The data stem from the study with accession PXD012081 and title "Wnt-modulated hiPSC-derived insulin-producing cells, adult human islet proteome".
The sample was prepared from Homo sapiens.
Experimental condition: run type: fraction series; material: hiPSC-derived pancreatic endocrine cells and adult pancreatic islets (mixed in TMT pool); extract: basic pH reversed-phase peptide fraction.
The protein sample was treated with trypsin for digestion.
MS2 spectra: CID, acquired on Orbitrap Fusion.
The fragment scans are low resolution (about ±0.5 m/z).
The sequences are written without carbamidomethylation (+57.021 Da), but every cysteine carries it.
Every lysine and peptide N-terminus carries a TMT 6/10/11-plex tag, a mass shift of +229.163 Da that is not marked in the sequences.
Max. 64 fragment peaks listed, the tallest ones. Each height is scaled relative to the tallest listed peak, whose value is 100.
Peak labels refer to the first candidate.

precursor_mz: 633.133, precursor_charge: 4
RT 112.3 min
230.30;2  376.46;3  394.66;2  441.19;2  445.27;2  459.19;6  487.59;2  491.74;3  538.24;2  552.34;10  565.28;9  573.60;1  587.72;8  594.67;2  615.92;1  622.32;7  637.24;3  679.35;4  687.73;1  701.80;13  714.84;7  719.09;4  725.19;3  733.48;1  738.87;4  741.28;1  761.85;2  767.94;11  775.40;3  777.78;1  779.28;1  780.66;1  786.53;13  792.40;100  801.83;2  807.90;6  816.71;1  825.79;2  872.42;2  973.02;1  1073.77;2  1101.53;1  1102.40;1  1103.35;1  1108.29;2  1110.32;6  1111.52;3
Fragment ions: {"y1 +K": 376.46, "y5++": 565.28, "b5++": 487.59, "b7++ +EA": 587.72, "b9++ +VE": 701.80, "b11++ +FT": 825.79}
ID: SLKEGEAVEFTFKK
Match confidence: high
Not ruled out: none found
Elemental formula: C106[13C]16H197N21[15N]4O31
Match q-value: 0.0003
Protein match: Protein lin-28 homolog A (LIN28A, Q9H9Z2)
Species: Homo sapiens
Residues the ladder does not order: S1-G5, E6-A7, V8-E9, F10-T11, F12-K13